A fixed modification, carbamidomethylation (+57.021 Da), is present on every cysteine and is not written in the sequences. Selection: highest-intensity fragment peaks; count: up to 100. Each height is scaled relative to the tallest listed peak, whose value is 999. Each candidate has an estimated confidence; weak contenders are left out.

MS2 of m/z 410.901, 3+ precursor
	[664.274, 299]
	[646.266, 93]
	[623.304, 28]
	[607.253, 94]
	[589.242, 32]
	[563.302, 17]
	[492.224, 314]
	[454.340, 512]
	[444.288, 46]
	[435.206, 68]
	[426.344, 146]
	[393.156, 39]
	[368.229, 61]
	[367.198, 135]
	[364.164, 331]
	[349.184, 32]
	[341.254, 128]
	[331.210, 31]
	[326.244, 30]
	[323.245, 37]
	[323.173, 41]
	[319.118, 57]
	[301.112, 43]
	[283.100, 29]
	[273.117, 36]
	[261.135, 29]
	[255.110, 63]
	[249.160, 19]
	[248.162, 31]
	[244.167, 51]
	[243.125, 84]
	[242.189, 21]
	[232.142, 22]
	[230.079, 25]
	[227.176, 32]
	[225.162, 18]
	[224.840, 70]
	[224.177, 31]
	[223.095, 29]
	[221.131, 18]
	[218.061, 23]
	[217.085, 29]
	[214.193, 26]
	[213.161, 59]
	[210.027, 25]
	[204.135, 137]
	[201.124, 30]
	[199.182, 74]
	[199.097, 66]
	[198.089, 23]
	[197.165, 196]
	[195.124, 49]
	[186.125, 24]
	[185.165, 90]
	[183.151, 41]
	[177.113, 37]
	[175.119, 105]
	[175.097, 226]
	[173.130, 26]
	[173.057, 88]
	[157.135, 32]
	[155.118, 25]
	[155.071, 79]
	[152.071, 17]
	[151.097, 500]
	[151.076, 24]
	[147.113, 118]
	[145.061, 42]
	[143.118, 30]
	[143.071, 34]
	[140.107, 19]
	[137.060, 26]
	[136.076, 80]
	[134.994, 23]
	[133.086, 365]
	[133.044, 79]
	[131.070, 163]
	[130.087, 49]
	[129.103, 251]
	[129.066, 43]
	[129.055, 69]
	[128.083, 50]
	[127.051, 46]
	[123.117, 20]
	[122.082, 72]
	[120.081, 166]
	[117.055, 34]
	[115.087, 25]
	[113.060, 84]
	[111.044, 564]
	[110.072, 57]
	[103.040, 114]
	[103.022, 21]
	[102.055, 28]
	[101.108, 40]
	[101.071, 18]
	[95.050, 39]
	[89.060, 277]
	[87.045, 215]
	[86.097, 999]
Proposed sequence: KLVIIGDGACGK (0.50); alternatively KIVILGDGACGK (0.50)
Fragment assignments (best match): 86.097 (imm(L/I)), 101.108 (a1), 129.103 (y1-H2O), 130.087 (y1-NH3), 133.044 (imm(C(cam))), 147.113 (y1), 186.125 (y2-H2O), 204.135 (y2), 214.193 (a2), 224.177 (b2-H2O), 225.162 (b2-NH3), 230.079 (internal-GDG), 242.189 (b2), 301.112 (internal-GDGA), 323.245 (b3-H2O), 326.244 (internal-LVI), 341.254 (b3), 364.164 (y3), 426.344 (a4), 435.206 (y4), 454.340 (b4), 492.224 (y5), 589.242 (y6-H2O), 607.253 (y6), 646.266 (y7-H2O), 664.274 (y7)

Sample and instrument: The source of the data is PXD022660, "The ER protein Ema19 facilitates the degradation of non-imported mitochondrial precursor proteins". The study covers Chlamydomonas reinhardtii and Saccharomyces cerevisiae. Conditions of this sample: material: cell lysate; medium: full medium with 2% glucose; extract: GFP-Trap co-immunoprecipitation, on-bead tryptic digest. The peptides come from proteins digested with trypsin. Source instrument: Q Exactive HF. The software merged each recognised isotope cluster into one peak at charge 1.